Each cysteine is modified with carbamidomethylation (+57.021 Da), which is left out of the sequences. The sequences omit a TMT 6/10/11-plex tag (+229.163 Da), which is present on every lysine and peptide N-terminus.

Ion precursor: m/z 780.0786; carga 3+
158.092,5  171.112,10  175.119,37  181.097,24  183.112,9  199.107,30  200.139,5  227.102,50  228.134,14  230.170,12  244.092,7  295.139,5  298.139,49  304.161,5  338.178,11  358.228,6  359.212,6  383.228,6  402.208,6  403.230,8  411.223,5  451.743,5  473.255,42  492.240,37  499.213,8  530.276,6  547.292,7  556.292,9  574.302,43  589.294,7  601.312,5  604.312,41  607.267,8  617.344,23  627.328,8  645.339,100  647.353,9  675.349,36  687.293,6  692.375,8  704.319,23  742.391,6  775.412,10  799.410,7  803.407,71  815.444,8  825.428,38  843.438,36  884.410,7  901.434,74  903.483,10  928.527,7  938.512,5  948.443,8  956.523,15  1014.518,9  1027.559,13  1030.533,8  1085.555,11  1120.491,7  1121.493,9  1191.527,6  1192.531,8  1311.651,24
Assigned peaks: 175.119 y1 +R, 304.161 y2 +E, 403.230 y3 +V, 589.294 y5 +GE, 901.434 y8 +PSQ, 1014.518 y9 +L, 1085.555 y10 +A, 1311.651 y12 +PE, 358.228 b2 +GA, 473.255 b3 +D, 574.302 b4 +T, 645.339 b5 +A, 742.391 b6 +P, 843.438 b7 +T, 956.523 b8 +L, 1027.559 b9 +A, 158.092 y1-NH3, 884.410 y8-NH3, 556.292 b4-H2O, 627.328 b5-H2O, 825.428 b7-H2O, 938.512 b8-H2O, 617.344 a5, 815.444 a7, 928.527 a8, 171.112 internal PT-CO, 181.097 internal PT-H2O, 199.107 internal PT, 227.102 internal PE, 298.139 internal APE, 383.228 internal APTL, 411.223 internal LAPE, 499.213 internal PSQGE, 230.170 cleaved tag
Peptide call: GADTAPTLAPEALPSQGEVER, probability 0.90
Chemical formula: C97[13C]4H165N26[15N]O36
Share of listed intensity explained: 65%
Cleavages seen: 15 of 20
Protein match: Proline-, glutamic acid- and leucine-rich protein 1 (PELP1, Q8IZL8)
Protein's organism: Homo sapiens
Neutral mass: 2337.214 Da
Residues whose order the peaks leave open: G1-A2, P10-E11, P14-Q16, G17-E18

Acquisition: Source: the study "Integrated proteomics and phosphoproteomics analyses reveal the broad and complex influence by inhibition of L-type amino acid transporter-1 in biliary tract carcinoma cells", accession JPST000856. Organism of origin: Homo sapiens. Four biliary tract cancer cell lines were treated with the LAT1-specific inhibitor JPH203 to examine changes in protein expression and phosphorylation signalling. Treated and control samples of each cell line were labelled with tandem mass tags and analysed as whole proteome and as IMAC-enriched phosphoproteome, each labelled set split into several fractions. Recorded for this sample: strain: KKU-213; material: biliary tract cancer cells; extract: whole proteome. Protein cleavage by trypsin. For these measurements the instrument was Q Exactive.